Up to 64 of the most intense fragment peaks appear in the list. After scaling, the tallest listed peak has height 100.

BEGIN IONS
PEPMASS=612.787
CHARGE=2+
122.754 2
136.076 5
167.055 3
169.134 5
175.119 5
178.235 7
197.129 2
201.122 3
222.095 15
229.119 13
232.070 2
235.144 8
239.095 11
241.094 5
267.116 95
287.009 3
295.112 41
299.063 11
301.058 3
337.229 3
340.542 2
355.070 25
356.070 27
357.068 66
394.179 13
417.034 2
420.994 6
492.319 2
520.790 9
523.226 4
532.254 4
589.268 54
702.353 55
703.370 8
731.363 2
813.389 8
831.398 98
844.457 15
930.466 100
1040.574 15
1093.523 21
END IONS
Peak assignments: y1 +R (175.119), y4 +NNE (532.254), y5 +G (589.268), y6 +L (702.353), y7 +E (831.398), y8 +V (930.466), y9 +Y (1093.523), b2 +MY (295.112), b3 +V (394.179), b4 +E (523.226), y7-18 (813.389), a2 (267.116), int. VE-28 (201.122), int. VE (229.119), imm Y (136.076)
What it could be:
  MYVELGNNER (prob. 99%)
Modifications: none
Cleavages seen: 7 of 9
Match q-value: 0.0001
From protein: Ubiquitin conjugation factor E4 A (LOC113498635, A0A7E5W1M8)
Protein's organism: Trichoplusia ni
Stretches of unproven order: N7-E9

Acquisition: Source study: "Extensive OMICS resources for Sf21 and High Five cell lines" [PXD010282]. Organisms in this study: Spodoptera frugiperda and Trichoplusia ni. The sample: strain: High Five; material: cells; extract: tryptic peptides, high pH reversed-phase prefractionated; method: MaxQuant Andromeda peak list, HCD FTMS. The protease used was trypsin. Charge deconvolution was applied to those fragments whose charge was readable.